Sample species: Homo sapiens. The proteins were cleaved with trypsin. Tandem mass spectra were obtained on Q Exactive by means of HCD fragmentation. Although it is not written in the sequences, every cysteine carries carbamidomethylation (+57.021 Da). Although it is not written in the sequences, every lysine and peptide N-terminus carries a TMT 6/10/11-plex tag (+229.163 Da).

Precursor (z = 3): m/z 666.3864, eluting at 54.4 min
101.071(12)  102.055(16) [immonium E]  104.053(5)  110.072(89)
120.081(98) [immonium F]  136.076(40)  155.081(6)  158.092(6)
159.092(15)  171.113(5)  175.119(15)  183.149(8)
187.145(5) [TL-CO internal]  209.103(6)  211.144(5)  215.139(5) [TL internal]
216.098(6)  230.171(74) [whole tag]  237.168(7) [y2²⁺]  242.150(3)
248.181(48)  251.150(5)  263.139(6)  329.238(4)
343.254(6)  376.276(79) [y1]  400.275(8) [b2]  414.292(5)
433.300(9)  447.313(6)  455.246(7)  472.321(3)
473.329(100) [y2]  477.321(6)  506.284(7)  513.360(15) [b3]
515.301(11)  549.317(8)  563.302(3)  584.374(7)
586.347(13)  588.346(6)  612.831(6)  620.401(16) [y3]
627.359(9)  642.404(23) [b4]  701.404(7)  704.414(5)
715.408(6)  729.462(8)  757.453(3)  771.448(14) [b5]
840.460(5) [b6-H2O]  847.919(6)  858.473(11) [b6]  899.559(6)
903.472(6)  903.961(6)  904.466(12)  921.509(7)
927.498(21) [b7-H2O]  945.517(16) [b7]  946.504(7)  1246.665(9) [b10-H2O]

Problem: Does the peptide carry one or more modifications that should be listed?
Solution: Modifications to report: none.

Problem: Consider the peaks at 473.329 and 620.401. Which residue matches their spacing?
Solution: Gap: 147.072 | Match: phenylalanine (F) | Residue mass: 147.068

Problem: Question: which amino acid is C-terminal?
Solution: K = lysine.

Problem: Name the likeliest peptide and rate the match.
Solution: {"GLLEESSFATLFPK": "almost certain"}